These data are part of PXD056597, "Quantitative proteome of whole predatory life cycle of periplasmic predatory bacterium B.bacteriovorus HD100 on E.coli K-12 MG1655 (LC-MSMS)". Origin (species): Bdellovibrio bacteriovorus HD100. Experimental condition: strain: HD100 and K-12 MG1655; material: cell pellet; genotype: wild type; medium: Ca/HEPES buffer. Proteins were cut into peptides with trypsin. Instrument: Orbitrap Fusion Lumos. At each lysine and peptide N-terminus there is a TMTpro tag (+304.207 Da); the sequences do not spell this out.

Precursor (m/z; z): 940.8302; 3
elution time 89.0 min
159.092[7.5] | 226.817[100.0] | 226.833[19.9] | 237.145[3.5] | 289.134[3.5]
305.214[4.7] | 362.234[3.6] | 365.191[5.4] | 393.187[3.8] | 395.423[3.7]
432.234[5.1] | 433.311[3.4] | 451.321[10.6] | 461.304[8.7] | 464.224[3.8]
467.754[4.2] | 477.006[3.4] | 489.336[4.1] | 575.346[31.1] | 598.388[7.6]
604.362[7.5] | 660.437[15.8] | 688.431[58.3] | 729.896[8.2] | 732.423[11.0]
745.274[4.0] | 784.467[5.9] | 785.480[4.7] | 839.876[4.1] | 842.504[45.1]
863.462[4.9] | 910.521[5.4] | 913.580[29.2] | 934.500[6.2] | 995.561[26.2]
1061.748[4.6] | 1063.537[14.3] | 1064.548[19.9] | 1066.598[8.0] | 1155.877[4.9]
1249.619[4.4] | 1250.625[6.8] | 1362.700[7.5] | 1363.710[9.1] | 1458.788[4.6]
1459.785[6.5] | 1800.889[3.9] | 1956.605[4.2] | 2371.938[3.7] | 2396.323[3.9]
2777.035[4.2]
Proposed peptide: IADQMAEWLPASHAPNWFK
Confidence: almost certain
Modified residues: only the fixed ones
Molecular formula: C119[13C]14H196N28[15N]4O33S
Calculated mass: 2819.4714 Da
Precursor mass error: -0.9 ppm
Backbone bonds with an ion: 13 of 18
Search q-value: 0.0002
From protein: Hypothetical Membrane Spanning Protein (Bd0592, Q6MQ88)
Protein's organism: Bdellovibrio bacteriovorus
Measured neutral mass: 2819.469 Da
Fragment assignments:
m/z 159.092: Imm-W
m/z 305.214: cleaved tag
m/z 393.187: internal-PASH
m/z 433.311: y1-H2O
m/z 451.321: y1
m/z 464.224: internal-PASHA
m/z 489.336: b2
m/z 598.388: y2
m/z 604.362: b3
m/z 729.896: y10²⁺
m/z 732.423: b4
m/z 784.467: y3
m/z 863.462: b5
m/z 934.500: b6
m/z 995.561: y5
m/z 1063.537: b7
m/z 1066.598: y6
m/z 1249.619: b8
m/z 1362.700: b9
m/z 1363.710: b9+i
m/z 1458.788: y10
m/z 1459.785: y10+i